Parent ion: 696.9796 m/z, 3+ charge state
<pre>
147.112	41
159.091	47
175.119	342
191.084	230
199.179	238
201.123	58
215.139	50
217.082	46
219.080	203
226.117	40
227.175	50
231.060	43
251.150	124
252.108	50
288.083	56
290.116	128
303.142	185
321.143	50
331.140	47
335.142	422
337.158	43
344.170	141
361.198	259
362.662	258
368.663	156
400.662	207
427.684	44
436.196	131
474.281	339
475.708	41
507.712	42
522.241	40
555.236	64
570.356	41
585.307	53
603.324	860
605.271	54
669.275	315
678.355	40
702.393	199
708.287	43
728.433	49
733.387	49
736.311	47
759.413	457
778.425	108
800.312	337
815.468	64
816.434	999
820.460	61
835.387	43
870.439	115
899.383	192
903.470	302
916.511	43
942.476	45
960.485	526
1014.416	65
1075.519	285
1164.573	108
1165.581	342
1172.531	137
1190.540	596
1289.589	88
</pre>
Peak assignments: 159.091 is imm W; 175.119 is y1; 191.084 is a2; 219.080 is b2; 226.117 is b3-CH4SO; 231.060 is DD internal; 252.108 is HN internal; 288.083 is DDG internal; 290.116 is b3; 335.142 is b6++; 344.170 is y2-NH3; 361.198 is y2; 400.662 is b7++; 474.281 is y3; 507.712 is b9++; 555.236 is b5; 585.307 is y4-H2O; 603.324 is y4; 669.275 is b6; 702.393 is y5; 759.413 is y6; 800.312 is b7; 816.434 is y7; 835.387 is b8-CH4SO; 899.383 is b8; 903.470 is y8; 942.476 is y9-H2O; 960.485 is y9; 1014.416 is b9; 1075.519 is y10; 1172.531 is y11-H2O; 1190.540 is y11
Best match: M(ox)AAQHNMVDDGSGGVEIWR (0.99)
Modifications: oxidation on M1
Theoretical neutral mass: 2087.9153 Da
Precursor mass error: +0.8 ppm
Matched intensity: 74%
Bonds covered: 16 of 18
Protein match: Scinderin (Scin, Q60604)
Precursor neutral mass: 2087.917 Da
Peptide ends: one end was not made by the enzyme

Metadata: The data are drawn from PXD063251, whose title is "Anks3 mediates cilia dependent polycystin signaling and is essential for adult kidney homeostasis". The sample was obtained from Mus musculus. Experimental condition: strain: Pkd1 flox/flox; Pax8rtTA; TetOCre; material: primary kidney cell culture; extract: anti-Anks3 immunoprecipitate, 75 kDa gel band. The digest was prepared with trypsin. Instrument for these spectra: Q Exactive Plus.